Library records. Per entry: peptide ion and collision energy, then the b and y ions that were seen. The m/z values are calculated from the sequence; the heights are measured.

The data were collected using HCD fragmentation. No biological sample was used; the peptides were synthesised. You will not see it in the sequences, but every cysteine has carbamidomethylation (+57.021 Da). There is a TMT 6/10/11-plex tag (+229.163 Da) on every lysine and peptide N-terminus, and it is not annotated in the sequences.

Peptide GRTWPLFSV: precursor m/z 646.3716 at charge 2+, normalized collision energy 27
118.086 3 y1
205.118 28 y2
352.187 14 y3
365.714 7 b4^2
414.240 6 b5^2
443.293 5 b2
470.782 41 b6^2
544.316 100 b7^2
562.324 18 y5
587.832 94 b8^2
730.420 15 b4
748.403 9 y6
940.557 15 b6
1087.625 15 b7

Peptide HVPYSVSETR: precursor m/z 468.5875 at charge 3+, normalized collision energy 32
175.119 15 y1
184.118 3 b1^2
233.652 7 b2^2
276.167 20 y2
282.179 15 b3^2
363.710 6 b4^2
367.229 67 b1
405.209 5 y3
407.226 4 b5^2
466.298 100 b2
469.733 11 y8^2
492.241 41 y4
591.310 22 y5
678.342 71 y6
726.414 3 b4
813.446 4 b5
841.405 29 y7
938.458 13 y8

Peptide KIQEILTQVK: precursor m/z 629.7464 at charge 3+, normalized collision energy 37
294.218 8 b1^2
302.205 1 y3^2
350.760 7 b2^2
376.276 34 y1
414.789 21 b3^2
465.813 11 y6^2
475.344 29 y2
479.310 100 b4^2
535.852 63 b5^2
587.428 6 b1
592.394 39 b6^2
603.403 23 y3
642.918 19 b7^2
700.512 3 b2
704.450 44 y4
706.948 12 b8^2
756.482 5 b9^2
817.534 26 y5
828.571 4 b3
930.619 9 y6
957.613 13 b4
1059.661 5 y7
1070.697 9 b5
1183.781 6 b6
1187.720 3 y8
1284.829 2 b7
1300.804 2 y9
1412.888 1 b8

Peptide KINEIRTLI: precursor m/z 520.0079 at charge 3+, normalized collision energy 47
132.102 10 y1
245.186 6 y2
294.218 21 b1^2
308.213 2 y5^2
350.760 14 b2^2
407.781 49 b3^2
472.302 100 b4^2
502.335 24 y4
528.845 26 b5^2
587.428 4 b1
615.419 27 y5
657.419 5 b7^2
744.461 7 y6
858.504 15 y7
943.598 3 b4
971.588 8 y8

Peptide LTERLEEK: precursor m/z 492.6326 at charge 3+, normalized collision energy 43
253.163 3 y2^2
343.254 100 b1
365.226 24 b4^2
376.276 65 y1
421.768 2 b5^2
444.302 41 b2
452.277 17 y5^2
486.290 13 b6^2
505.318 55 y2
516.798 4 y6^2
550.811 6 b7^2
567.322 13 y7^2
573.345 33 b3
634.361 38 y3
747.445 23 y4